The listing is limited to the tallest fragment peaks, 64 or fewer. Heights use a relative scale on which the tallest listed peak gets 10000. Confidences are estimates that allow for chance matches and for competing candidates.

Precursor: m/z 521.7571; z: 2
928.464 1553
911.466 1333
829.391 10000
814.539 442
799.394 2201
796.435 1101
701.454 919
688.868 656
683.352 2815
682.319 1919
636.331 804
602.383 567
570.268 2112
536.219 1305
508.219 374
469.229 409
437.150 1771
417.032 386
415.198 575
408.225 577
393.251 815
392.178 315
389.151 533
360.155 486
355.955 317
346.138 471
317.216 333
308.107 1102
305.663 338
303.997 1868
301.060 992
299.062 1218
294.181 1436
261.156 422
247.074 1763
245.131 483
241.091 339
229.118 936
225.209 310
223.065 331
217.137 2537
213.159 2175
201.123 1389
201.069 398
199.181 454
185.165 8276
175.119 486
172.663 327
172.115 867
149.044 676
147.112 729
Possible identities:
1. MDILTYMR, 0.99
Calculated mass: 1041.4987 Da
Error: +0.9 ppm
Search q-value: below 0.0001
Protein match: Glutathione peroxidase 3 (GPX3, P37141)
Protein positions: 209-216
Neutral mass: 1041.500 Da
Peak annotations: 175.119 y1, 247.074 b2, 360.155 b3, 570.268 y4, 683.352 y5, 796.435 y6, 911.466 y7

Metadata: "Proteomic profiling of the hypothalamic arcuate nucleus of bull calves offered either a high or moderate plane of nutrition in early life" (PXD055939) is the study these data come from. The sample was taken from Bos taurus. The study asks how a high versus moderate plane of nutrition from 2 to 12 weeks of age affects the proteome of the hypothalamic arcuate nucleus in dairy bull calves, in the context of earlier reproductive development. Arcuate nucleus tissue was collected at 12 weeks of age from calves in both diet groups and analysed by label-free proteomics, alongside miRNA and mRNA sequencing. The sample: material: hypothalamic arcuate nucleus. Proteins were digested with trypsin. Acquired on Q Exactive HF with HCD.